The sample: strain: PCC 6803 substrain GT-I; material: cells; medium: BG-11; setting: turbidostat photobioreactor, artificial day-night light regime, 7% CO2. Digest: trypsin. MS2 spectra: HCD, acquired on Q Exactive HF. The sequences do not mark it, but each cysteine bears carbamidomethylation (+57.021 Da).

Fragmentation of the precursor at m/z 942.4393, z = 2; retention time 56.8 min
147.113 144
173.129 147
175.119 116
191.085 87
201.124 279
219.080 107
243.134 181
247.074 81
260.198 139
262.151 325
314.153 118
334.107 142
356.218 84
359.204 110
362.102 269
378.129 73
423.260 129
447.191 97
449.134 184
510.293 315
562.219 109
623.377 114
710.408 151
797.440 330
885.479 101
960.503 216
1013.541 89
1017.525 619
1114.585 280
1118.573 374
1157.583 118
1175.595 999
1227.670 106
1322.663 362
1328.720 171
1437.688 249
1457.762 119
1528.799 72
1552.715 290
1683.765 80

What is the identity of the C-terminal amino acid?
K (lysine).

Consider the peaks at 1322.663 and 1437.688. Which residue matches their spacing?
It works out to 115.025, which fits aspartate (D) (residue mass 115.027).

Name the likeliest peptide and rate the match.
LSMDDFGTGYSSLSYLK
Posterior probability: 99%

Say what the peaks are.
147.113: y(1), 173.129: a(2), 191.085: SM-CO internal, 201.124: b(2), 219.080: SM internal, 247.074: MD internal, 260.198: y(2), 314.153: b(3)-H2O, 334.107: SMD internal, 362.102: MDD internal, 378.129: DDF internal, 423.260: y(3), 447.191: b(4), 449.134: SMDD internal, 510.293: y(4), 562.219: b(5), 623.377: y(5), 710.408: y(6), 797.440: y(7), 960.503: y(8), 1017.525: y(9), 1118.573: y(10), 1157.583: y(11)-H2O, 1175.595: y(11), 1322.663: y(12), 1437.688: y(13), 1552.715: y(14), 1683.765: y(15)

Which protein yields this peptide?
Uncharacterized protein sll1895 (sll1895, P74101), residues 588 to 604.

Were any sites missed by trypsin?
Missed cleavages: none.